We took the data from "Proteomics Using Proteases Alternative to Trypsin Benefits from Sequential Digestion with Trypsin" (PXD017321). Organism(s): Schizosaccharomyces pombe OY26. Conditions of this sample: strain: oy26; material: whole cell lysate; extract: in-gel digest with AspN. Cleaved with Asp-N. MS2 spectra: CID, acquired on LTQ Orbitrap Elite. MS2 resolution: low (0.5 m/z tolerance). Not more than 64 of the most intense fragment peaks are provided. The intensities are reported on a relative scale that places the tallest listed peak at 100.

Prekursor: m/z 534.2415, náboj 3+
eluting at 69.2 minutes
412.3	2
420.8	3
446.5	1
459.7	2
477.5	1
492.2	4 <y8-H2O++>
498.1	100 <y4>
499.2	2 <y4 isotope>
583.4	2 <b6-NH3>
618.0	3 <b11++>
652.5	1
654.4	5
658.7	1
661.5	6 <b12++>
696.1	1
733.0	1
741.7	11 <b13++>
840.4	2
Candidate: DGIEKGFREAMSC(+57.02)T 0.90
Modifications: carbamidomethylation on C13 | Matched intensity: 86% | Taxon: Schizosaccharomyces pombe | Order taken from the database: D1-A10